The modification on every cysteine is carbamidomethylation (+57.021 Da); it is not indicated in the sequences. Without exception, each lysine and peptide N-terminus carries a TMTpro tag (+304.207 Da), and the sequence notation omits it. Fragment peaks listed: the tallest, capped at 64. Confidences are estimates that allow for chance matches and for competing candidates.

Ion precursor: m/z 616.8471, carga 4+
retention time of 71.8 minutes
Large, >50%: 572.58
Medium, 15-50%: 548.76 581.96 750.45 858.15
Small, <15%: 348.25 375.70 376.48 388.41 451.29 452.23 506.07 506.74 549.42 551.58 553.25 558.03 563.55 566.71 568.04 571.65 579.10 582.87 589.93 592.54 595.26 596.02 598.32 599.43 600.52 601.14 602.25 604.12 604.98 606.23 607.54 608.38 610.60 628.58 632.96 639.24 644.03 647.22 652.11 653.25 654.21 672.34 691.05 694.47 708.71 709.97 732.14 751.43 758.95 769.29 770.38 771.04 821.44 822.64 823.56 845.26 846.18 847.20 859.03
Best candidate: QCHKPQQQAPAMK
Posterior probability: 0.99
Theoretical neutral mass: 2463.3660 Da | Precursor mass error: -2.7 ppm | Cleavages seen: 4 of 12
Fragment ions: {"375.70": "y4++", "451.29": "y1+", "452.23": "y1+ M+1", "548.76": "b8+++", "572.58": "b9+++", "581.96": "b4++", "652.11": "y9++", "750.45": "y4+", "751.43": "y4+ M+1", "821.44": "y5+", "858.15": "b9++"}

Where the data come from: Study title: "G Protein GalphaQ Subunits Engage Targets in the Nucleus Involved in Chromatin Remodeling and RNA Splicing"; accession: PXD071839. The sample is from Homo sapiens. Peptides were generated by digestion with trypsin. The spectra come from Orbitrap Fusion, and fragmentation was by CID. Fragment masses are of low resolution, good to about 0.5 m/z.